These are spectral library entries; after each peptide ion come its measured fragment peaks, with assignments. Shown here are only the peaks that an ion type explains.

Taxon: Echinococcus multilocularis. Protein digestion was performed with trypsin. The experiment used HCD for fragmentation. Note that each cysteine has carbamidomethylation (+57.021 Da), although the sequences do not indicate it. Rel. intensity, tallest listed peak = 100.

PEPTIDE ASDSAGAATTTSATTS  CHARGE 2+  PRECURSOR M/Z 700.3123
106.05 14 y1
131.08 26 a2
141.07 16 b2-18
159.08 48 b2
175.11 17 int. TT-28
185.09 32 int. TT-18
189.09 45 y2-18
203.07 21 int. SD
203.10 49 int. TT
207.10 100 y2
216.10 14 int. SAG
256.09 43 b3-18
272.09 16 int. SDS-18
274.10 30 b3
287.14 19 int. SAGA
290.10 14 int. SDS
290.13 11 y3-18
331.12 12 int. DSAG
343.12 39 b4-18
361.13 21 b4
361.18 12 y4-18
404.18 12 a5
432.17 30 b5
471.18 21 b6-18
489.19 19 b6
542.22 27 b7-18
560.23 33 b7
613.26 15 b8-18
631.27 18 b8
714.31 15 b9-18
Probability correct: 0.99

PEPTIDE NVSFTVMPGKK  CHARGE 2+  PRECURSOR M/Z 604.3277
84.08 14 immonium K-17
87.06 4 a1
120.08 30 immonium F
129.10 36 y1-18
130.09 5 y1-17
147.11 8 y1
173.13 6 int. TV-28
186.12 100 a2
197.09 4 b2-17
201.12 5 int. TV
207.11 7 int. SF-28
214.12 31 b2
235.11 4 int. SF
283.14 10 b3-18
283.18 24 int. PGK
301.15 5 b3
414.22 4 int. MPGK
429.28 58 y4
435.22 3 int. VSFT
560.32 13 y5
659.39 8 y6
760.44 15 y7
907.51 10 y8
994.54 30 y9
Probability correct: 0.99

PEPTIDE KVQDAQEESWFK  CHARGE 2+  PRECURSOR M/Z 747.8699
120.08 21 immonium F
129.10 100 y1-18
130.09 16 y1-17
147.11 26 y1
159.09 26 immonium W
210.16 5 b2-18
228.17 7 b2
294.18 27 y2
356.23 5 b3
471.26 8 b4
480.26 11 y3
567.29 14 y4
696.34 8 y5
739.35 5 prec-17(2+)
825.38 10 y6
928.43 5 b8
936.41 5 y7-17
953.43 5 y7
997.45 5 b9-18
1015.47 9 b9
1024.46 11 y8
1139.50 16 y9
1201.54 6 b10
1250.54 14 y10-17
1267.56 14 y10
1366.62 8 y11
Probability correct: 0.90